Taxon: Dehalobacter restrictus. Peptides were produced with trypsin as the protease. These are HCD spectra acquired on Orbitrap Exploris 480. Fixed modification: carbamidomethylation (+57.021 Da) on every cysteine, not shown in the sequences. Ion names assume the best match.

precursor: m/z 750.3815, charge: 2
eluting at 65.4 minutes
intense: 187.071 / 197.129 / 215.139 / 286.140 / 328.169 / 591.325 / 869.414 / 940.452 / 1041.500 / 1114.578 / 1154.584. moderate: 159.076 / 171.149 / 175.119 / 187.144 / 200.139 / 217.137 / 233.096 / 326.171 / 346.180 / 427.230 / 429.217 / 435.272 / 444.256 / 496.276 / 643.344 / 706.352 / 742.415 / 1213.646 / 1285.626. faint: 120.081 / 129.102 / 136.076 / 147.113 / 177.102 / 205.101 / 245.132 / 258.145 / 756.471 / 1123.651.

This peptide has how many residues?
13 residues in total.

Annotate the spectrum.
175.119 (y1 +R); 444.256 (y4 +PTA); 591.325 (y5 +F); 706.352 (y6 +D); 869.414 (y7 +Y); 940.452 (y8 +A); 1041.500 (y9 +T); 1154.584 (y10 +L); 1285.626 (y11 +M); 215.139 (b2 +IT); 346.180 (b3 +M); 427.230 (y4-NH3); 197.129 (b2-H2O); 328.169 (b3-H2O); 187.144 (a2); 205.101 (internal TM-CO); 217.137 (internal ML-CO); 233.096 (internal TM); 245.132 (internal ML); 120.081 (Imm-F); 136.076 (Imm-Y)

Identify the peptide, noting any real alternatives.
ITMLTAYDFPTAR
Match probability: 0.99

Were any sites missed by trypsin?
No missed sites.

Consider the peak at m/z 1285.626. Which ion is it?
Peak at m/z 1285.626, assigned y11: the last 11 residues (MLTAYDFPTAR), charge 1+.

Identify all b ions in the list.
b2 and b3.

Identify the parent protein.
3-methyl-2-oxobutanoate hydroxymethyltransferase (panB, A0A857DKQ3), residues 18 to 30.